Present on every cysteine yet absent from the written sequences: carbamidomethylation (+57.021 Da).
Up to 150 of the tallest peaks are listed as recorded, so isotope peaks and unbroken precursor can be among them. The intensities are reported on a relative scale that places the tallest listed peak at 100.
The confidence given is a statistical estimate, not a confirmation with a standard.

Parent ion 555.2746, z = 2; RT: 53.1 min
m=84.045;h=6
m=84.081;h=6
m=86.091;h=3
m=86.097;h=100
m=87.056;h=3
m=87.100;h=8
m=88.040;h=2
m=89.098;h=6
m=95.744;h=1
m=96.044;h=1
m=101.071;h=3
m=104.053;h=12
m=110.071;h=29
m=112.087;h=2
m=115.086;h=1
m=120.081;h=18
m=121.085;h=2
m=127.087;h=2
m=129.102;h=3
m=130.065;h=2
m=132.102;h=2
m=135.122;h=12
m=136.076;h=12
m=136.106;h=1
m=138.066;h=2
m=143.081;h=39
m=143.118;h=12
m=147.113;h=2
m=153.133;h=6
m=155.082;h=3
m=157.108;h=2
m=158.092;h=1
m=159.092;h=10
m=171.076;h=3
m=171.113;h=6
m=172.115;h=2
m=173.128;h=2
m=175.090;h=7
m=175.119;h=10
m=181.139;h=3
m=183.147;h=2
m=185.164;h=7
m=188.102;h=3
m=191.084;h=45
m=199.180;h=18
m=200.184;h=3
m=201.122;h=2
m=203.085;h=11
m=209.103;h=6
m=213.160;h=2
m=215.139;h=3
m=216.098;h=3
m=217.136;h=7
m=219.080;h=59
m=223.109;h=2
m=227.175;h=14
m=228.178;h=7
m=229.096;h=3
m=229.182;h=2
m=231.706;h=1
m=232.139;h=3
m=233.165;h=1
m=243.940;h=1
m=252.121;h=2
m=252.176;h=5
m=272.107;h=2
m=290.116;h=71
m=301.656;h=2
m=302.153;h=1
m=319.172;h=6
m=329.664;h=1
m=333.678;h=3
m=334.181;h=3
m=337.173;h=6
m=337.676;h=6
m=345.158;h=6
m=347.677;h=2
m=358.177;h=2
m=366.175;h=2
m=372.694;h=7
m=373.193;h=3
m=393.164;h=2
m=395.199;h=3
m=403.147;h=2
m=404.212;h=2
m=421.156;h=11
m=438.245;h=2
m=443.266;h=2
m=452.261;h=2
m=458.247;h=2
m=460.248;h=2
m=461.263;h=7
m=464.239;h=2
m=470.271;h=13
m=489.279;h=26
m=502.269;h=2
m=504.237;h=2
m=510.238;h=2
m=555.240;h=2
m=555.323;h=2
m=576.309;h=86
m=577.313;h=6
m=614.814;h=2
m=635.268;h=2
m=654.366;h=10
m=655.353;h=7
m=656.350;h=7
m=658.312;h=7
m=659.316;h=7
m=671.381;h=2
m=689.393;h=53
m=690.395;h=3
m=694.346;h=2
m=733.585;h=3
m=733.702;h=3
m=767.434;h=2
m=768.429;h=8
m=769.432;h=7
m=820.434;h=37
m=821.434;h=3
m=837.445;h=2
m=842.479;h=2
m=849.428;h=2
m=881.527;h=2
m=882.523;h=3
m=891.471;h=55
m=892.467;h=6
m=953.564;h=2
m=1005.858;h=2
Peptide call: SMAMISGLSGR
Confidence: confident, 99%
Alternatives: none
Modifications: none; Bonds covered: 8 of 10; Order not fixed by the main ion series: S1-M2, G7-L8
Fragment ions: {"175.12": "y1", "232.14": "y2", "319.17": "y3", "489.28": "y5", "576.31": "y6", "689.39": "y7", "820.43": "y8", "891.47": "y9", "219.08": "b2", "290.12": "b3", "421.16": "b4", "157.11": "y1-H2O", "158.09": "y1-NH3", "671.38": "y7-H2O", "272.11": "b3-H2O", "403.15": "b4-H2O", "191.08": "a2", "393.16": "a4", "143.12": "int. GL-CO", "171.11": "int. GL", "173.13": "int. IS-CO", "175.09": "int. MA-CO", "201.12": "int. IS", "203.09": "int. MA", "86.10": "immonium L/I", "104.05": "immonium M", "112.09": "immonium R-NH3", "87.10": "immonium L/I 13C", "172.12": "int. GL 13C", "577.31": "y6 13C", "690.40": "y7 13C", "821.43": "y8 13C", "892.47": "y9 13C"}

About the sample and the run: Taxonomy: Homo sapiens. Sample conditions: strain: HCA2-hTert; material: primary fibroblasts; genotype: ATG7 knockout; treatment: heavy SILAC labeling (13C6 Arg, 13C6 Lys); time: 2 days of labeling; medium: SILAC MEM with 15% dialyzed FBS; setting: confluent quiescent culture. Fragmentation method: HCD.